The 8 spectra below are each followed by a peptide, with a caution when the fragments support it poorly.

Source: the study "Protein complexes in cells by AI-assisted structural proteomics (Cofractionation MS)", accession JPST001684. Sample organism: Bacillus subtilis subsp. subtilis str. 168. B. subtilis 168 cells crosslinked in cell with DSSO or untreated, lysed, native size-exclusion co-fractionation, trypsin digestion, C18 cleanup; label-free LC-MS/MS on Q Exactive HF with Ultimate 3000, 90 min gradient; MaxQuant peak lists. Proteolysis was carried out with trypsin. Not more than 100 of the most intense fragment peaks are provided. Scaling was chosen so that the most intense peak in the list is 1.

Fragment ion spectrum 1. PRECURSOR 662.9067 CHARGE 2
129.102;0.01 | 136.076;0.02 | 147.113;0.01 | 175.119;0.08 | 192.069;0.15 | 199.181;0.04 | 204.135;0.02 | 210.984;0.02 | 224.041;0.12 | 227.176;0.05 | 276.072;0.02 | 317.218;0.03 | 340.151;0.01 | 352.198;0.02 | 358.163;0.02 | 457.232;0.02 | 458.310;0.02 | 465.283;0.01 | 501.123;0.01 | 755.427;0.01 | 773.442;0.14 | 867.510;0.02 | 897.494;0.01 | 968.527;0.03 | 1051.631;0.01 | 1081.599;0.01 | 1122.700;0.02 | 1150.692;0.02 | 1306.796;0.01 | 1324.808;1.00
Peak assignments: y1 (175.119), a2 (199.181), b2 (227.176), y4 (458.310), b8 (867.510), y8-NH3 (897.494), y9-NH3 (968.527), b10 (1051.631), y10-NH3 (1081.599), a11 (1122.700), b11 (1150.692), precursor (1324.808)
Potential peptides:
  LLIANRGEIAVR: 90%
Modified residues: none
Precursor error: +0.1 ppm
Intensity explained: 67%
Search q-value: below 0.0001
From protein: Biotin carboxylase 1 (accC1, P49787)
Protein positions: 5-16
Observed mass: 1323.799 Da
Order not fixed by the main ion series: I3-E8, I9-A10

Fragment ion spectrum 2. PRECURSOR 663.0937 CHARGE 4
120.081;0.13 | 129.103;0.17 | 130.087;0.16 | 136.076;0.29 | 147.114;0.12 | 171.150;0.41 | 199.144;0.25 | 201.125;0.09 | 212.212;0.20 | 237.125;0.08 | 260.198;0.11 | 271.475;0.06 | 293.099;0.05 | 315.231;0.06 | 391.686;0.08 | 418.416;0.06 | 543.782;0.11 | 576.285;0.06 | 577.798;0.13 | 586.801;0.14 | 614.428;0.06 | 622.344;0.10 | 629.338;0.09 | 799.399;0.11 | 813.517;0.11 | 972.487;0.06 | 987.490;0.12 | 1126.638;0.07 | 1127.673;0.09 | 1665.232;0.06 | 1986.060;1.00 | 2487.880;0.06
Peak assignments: y1-H2O (129.103), y1-NH3 (130.087), Imm-Y (136.076), y1 (147.114), y2 (260.198), b11-H2O²⁺ (577.798), b11²⁺ (586.801), b9 (972.487), y9 (987.490)
Potential peptides:
  ADVKREGTDLSIITYGAM[+15.9949]VHESLK: 60%
  anything else: 40%
Observed mass: 2648.346 Da

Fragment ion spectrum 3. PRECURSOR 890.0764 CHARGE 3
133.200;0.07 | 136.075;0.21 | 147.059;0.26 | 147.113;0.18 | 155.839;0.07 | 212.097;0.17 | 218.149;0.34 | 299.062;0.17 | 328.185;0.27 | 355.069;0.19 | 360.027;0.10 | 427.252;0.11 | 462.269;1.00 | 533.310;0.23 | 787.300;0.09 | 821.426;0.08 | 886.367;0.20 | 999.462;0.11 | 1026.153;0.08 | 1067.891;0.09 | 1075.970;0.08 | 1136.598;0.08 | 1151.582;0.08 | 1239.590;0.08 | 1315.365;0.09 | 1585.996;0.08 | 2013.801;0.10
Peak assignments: Imm-Y (136.075), y1 (147.113), y2 (218.149), internal-DVI (328.185), y4 (462.269), y5 (533.310), b7 (787.300), b8 (886.367), b9 (999.462)
Potential peptides:
  YDAANHDVISNASC[+71.0371]TTNC[+71.0371]LAPFAK: 90%
From protein: Glyceraldehyde-3-phosphate dehydrogenase 1 (gapA, P09124)
Protein positions: 139-162
Observed mass: 2667.207 Da

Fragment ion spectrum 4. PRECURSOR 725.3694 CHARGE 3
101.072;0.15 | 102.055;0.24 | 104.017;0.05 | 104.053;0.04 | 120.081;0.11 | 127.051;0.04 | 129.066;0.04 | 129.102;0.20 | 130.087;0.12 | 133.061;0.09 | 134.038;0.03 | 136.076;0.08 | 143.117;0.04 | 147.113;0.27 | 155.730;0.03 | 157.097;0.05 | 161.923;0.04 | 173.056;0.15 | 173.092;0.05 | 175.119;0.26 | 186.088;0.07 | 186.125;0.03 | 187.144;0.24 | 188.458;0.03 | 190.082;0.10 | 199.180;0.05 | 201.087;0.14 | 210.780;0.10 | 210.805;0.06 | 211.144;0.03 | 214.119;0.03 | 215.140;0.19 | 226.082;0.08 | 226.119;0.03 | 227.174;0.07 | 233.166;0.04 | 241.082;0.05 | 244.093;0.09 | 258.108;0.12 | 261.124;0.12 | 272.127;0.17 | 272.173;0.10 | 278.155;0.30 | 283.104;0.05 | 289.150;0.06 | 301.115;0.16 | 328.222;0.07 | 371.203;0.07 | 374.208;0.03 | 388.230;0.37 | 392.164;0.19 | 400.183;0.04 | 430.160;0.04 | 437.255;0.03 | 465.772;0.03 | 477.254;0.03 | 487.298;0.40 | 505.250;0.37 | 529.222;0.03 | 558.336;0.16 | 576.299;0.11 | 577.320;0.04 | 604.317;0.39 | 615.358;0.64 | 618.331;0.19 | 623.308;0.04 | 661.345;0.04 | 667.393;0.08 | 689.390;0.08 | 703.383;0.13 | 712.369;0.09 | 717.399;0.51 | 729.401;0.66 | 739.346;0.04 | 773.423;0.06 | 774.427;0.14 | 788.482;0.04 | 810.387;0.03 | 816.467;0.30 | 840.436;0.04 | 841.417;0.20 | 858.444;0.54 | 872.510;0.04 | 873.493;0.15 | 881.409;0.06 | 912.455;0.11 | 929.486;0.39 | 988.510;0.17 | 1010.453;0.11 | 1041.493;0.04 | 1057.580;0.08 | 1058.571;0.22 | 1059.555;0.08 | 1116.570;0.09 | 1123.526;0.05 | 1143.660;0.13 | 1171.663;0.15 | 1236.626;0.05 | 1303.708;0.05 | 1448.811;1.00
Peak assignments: Imm-Q (101.072), Imm-E (102.055), Imm-M (104.053), internal-GA (129.066), internal-VG-CO (129.102), Imm-Y (136.076), internal-VG (157.097), internal-GD (173.056), internal-EA-CO (173.092), y1 (175.119), internal-VN-CO (186.125), internal-EA (201.087), b2 (211.144), internal-VN (214.119), internal-DQ (244.093), internal-QE (258.108), internal-PY (261.124), internal-GDQ (301.115), y3-NH3 (371.203), b3 (374.208), y3 (388.230), internal-PYM (392.164), internal-VGDQ (400.183), internal-GDQE (430.160), a4 (477.254), y4 (487.298), b4 (505.250), y5 (558.336), internal-PYMLV (604.317), y6 (615.358), b5 (618.331), internal-PYMLVV (703.383), y7-NH3 (712.369), b6 (717.399), y7 (729.401), b7 (816.467), y8-H2O (840.436), y8-NH3 (841.417), y8 (858.444), b8 (873.493), y9-NH3 (912.455), y9 (929.486), b9 (988.510), y10-NH3 (1041.493), b10 (1116.570)
Potential peptides:
  IPYMLVVGDQEAENGAVNVR: 99%
Modified residues: none
Precursor error: +1.2 ppm
Intensity explained: 60%
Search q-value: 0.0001
From protein: Threonine--tRNA ligase 1 (thrS, P18255)
Protein positions: 599-618
Observed mass: 2173.086 Da
Order not fixed by the main ion series: I1-P2, N18-V19

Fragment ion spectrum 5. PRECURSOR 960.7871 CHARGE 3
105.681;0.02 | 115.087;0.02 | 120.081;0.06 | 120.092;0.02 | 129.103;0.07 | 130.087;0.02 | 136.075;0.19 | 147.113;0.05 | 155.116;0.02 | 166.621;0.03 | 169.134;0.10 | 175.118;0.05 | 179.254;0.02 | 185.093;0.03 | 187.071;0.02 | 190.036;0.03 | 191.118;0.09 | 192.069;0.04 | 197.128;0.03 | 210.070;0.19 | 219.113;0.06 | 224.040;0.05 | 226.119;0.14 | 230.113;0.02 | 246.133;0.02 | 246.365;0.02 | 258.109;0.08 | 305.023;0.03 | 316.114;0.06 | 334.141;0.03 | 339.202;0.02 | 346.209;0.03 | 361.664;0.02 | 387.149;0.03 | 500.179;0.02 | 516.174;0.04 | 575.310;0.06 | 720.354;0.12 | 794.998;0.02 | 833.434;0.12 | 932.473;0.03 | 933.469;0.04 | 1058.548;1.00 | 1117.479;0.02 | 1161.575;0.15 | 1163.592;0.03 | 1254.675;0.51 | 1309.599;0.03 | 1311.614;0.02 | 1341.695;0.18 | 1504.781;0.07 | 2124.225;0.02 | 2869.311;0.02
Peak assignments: Imm-F (120.081), Imm-Y (136.075), internal-PV-CO (169.134), y1 (175.118), internal-SP (185.093), a2 (191.118), internal-PV (197.128), b2 (219.113), internal-PQ (226.119), b3 (334.141), internal-PQI (339.202), y6 (720.354), y7 (833.434), y9 (1058.548), b12 (1117.479), y11 (1254.675), y12 (1341.695), y13 (1504.781)
Potential peptides:
  AFDGDKGPNTGGMGAYSPVPQISEETVR: 90%
Modified residues: none
Precursor error: -0.0 ppm
Intensity explained: 67%
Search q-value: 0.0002
From protein: Phosphoribosylamine--glycine ligase (purD, P12039)
Protein positions: 216-243
Observed mass: 2879.339 Da
Order not fixed by the main ion series: A1-F2, G4-G12, M13-A15, P18-V19, P20-Q21, S23-V27

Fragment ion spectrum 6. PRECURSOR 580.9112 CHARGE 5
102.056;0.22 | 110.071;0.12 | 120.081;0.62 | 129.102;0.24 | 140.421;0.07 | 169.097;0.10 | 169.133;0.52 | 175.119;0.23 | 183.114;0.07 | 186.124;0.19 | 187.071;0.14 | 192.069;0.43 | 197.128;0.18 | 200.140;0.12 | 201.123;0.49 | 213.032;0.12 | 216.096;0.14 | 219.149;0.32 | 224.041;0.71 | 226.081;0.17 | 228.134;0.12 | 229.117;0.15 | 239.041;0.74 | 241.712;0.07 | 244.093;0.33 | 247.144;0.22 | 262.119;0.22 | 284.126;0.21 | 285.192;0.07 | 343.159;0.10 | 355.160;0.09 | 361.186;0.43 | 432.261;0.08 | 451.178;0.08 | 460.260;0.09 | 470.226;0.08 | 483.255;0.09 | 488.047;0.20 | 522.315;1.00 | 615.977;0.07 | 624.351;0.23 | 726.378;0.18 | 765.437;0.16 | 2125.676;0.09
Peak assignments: Imm-E (102.056), Imm-H (110.071), Imm-F (120.081), y1 (175.119), a2 (219.149), b2 (247.144), internal-PAD (284.126), internal-NID (343.159), internal-PADA (355.160), b3 (361.186), a4 (432.261), b4 (460.260), internal-PADAK (483.255), y4 (522.315), y11²⁺ (624.351), y6 (765.437)
Potential peptides:
  VFNVLGENIDLNEPVPADAKKDPIHR: 90%
Modified residues: none
Precursor error: +0.1 ppm
Intensity explained: 41%
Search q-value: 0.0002
From protein: ATP synthase subunit beta (atpD, P37809)
Protein positions: 95-120
Observed mass: 2899.520 Da
Order not fixed by the main ion series: V1-F2, L5-V15, P16-K20, K21-D22, P23-H25

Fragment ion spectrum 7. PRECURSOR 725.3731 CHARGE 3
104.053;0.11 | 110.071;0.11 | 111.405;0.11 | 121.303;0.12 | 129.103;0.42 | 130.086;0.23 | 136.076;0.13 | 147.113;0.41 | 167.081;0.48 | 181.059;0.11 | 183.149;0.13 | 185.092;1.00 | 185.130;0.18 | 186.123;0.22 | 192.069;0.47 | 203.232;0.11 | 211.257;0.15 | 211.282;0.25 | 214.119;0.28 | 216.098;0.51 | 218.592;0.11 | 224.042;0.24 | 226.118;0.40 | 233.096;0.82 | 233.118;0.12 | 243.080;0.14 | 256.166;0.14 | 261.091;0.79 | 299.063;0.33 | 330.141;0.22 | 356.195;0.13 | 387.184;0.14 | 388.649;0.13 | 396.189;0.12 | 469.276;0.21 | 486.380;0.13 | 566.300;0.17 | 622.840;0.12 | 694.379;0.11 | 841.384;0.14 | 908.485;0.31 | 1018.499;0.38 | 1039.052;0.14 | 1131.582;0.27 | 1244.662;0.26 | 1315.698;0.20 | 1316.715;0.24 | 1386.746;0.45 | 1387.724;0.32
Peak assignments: Imm-M (104.053), y1-H2O (129.103), y1-NH3 (130.086), y1 (147.113), a2 (233.096), b2-H2O (243.080), internal-AAL (256.166), b2 (261.091), internal-SQN (330.141), internal-NVAA (356.195), y3-H2O (387.184), y9²⁺ (566.300), y10²⁺ (622.840), b8-H2O (841.384), y8 (1018.499), y9 (1131.582), y10 (1244.662), y11 (1315.698), y12 (1386.746)
Potential peptides:
  EMVSQNVAALIQEEVKEEK: 90%
Modified residues: none
Precursor error: +1.8 ppm
Intensity explained: 43%
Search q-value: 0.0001
From protein: Phosphate acyltransferase (plsX, P71018)
Protein positions: 312-330
Observed mass: 2173.097 Da
Order not fixed by the main ion series: E1-M2, V3-V7, Q12-E18

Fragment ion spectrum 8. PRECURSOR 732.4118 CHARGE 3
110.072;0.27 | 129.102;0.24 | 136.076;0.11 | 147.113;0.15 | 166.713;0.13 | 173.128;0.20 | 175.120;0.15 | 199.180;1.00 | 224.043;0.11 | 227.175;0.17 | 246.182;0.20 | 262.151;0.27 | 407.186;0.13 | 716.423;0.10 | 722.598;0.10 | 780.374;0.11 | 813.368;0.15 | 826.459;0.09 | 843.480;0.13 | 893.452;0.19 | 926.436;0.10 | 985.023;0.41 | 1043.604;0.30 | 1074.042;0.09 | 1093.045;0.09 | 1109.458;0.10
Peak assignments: y1-H2O (129.102), y1 (147.113), a2 (199.180), b2 (227.175), y2 (246.182), y7-NH3 (826.459), y7 (843.480), b9-H2O (893.452), y18²⁺ (985.023), y9 (1043.604)
Potential peptides:
  LLPGRMGGEQITVQNLEIVK: 90%
Modified residues: none
Precursor error: -0.4 ppm
Intensity explained: 56%
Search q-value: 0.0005
From protein: Large ribosomal subunit protein uL3 (rplC, P42920)
Protein positions: 159-178
Observed mass: 2194.214 Da
Order not fixed by the main ion series: P3-I11, T12-V13, Q14-I18